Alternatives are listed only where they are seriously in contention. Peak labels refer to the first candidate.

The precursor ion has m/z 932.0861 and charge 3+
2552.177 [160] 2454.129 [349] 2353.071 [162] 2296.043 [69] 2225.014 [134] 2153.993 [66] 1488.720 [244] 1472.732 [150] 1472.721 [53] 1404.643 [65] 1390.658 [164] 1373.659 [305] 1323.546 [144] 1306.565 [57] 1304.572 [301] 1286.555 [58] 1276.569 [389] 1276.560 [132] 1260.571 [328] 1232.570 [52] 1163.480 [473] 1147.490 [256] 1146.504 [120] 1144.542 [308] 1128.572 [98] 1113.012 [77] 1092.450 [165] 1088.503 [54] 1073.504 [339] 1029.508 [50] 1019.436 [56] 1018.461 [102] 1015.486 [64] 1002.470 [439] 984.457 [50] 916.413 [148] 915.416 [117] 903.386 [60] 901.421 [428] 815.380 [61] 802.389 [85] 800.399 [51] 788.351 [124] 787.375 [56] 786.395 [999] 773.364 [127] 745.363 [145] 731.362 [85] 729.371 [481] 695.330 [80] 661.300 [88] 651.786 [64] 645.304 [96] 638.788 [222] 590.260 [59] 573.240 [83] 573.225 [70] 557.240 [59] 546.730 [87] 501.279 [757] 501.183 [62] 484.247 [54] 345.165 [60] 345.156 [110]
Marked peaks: y4 501.279, y6 +PM 729.371, y7 +G 786.395, y8 +D 901.421, y9 +T 1002.470, y10 +A 1073.504, y11 +A 1144.542, y12 +C[Carbamidomethyl] 1304.572, b6 590.260, b7 +A 661.300, y4-NH3 484.247, y9-H2O 984.457, y12-H2O 1286.555, b6-NH3 573.240
Peptide matches:
- NM[Oxidation]VTGAAQ[Deamidated]MDGAILVC[Carbamidomethyl]AATDGPMPQTR as its M+1 isotope 0.80

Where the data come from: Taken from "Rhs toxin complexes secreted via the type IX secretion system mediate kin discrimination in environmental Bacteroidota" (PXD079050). Species sampled: Chryseobacterium nematophagum. The sample: material: culture supernatant (secreted proteins); time: overnight culture; extract: TCA precipitation. The protease used was trypsin. Measurements were performed with timsTOF HT as the instrument.